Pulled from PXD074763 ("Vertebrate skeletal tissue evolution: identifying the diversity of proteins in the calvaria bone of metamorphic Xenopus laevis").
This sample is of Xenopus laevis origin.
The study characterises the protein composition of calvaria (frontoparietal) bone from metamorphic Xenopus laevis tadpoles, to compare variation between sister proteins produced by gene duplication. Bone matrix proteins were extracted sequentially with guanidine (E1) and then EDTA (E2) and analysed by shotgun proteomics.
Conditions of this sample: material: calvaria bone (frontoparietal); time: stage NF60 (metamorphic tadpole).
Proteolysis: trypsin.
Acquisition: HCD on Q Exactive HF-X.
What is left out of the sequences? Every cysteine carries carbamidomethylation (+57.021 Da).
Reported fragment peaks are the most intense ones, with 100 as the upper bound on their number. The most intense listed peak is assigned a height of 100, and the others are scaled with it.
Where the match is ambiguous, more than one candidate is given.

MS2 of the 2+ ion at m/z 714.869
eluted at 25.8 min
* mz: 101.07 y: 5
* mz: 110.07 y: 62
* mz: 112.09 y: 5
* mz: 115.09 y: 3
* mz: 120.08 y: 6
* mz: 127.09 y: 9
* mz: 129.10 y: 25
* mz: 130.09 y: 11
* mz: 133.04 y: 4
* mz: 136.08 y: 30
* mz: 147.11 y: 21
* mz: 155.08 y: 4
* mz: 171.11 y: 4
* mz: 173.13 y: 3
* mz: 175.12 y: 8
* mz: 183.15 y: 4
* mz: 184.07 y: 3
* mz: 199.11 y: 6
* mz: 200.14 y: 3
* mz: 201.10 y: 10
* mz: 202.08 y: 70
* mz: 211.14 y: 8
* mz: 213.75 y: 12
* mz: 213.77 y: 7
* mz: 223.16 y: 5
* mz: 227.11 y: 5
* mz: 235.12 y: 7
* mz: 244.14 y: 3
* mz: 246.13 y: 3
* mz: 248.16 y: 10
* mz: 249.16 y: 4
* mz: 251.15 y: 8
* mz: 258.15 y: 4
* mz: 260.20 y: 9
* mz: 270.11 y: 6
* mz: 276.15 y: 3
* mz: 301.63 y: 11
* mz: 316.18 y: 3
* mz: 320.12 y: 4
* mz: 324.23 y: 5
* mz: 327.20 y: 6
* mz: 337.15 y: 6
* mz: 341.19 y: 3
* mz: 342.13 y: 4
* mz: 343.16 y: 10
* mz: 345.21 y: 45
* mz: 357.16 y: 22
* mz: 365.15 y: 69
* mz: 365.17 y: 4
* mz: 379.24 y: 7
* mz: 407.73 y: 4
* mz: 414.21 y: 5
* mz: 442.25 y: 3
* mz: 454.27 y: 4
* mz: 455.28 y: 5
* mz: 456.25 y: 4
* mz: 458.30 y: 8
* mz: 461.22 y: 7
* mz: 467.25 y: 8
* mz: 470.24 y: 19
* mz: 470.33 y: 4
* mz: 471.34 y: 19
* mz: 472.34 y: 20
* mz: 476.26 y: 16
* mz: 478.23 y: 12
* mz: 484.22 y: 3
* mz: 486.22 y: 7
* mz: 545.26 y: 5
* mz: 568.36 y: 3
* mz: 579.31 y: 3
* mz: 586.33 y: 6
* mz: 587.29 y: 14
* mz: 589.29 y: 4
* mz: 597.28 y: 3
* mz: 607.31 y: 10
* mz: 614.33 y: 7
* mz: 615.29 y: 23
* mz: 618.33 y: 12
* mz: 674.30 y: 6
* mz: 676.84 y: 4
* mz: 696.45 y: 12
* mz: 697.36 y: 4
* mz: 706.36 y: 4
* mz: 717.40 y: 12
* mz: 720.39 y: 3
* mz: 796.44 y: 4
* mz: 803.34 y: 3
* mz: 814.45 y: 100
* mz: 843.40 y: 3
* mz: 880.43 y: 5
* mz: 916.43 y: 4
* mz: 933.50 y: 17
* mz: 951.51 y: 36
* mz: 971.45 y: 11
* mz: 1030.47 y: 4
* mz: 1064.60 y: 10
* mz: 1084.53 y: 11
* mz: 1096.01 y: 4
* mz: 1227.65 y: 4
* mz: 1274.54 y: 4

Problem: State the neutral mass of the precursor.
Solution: The value is 1427.723 Da, the product of (m/z − 1.00728) and 2.

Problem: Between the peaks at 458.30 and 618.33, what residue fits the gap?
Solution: That is a gap of 160.03, so it matches cysteine (C) with carbamidomethylation (residue mass 160.03).

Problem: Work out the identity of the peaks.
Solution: 147.11 y1+ | 248.16 y2+ | 345.21 y3+ | 458.30 y4+ | 618.33 y5+ | 717.40 y6+ | 814.45 y7+ | 407.73 y7++ | 951.51 y8+ | 476.26 y8++ | 1064.60 y9+ | 1227.65 y10+ | 614.33 y10++ | 202.08 b2+ | 365.15 b3+ | 478.23 b4+ | 615.29 b5+ | 971.45 b8+ | 486.22 b8++ | 1084.53 b9+ | 129.10 y1-H2O+ | 130.09 y1-NH3+ | 327.20 y3-H2O+ | 796.44 y7-H2O+ | 933.50 y8-H2O+ | 467.25 y8-H2O++ | 184.07 b2-H2O+ | 597.28 b5-H2O+ | 337.15 a3+ | 587.29 a5+ | 706.36 prec-NH3++ | 171.11 internal PT-CO | 183.15 internal LP-CO | 199.11 internal PT | 211.14 internal LP | 223.16 internal IH-CO | 235.12 internal HP | 251.15 internal IH | 357.16 internal PVC | 414.21 internal YIH | 470.24 internal PVCL | 110.07 immonium H | 133.04 immonium C(cam) | 136.08 immonium Y

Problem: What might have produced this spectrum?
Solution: SNYIHPVCLPTK
How sure: secure, 99%
Other contenders: -

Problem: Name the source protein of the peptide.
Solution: Prothrombin (LOC443652, Q6GNK4), residues 468 to 479 (other genes whose proteins hold it: 3).

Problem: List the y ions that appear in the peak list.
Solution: y1, y2, y3, y4, y5, y6, y7, y8, y9 and y10.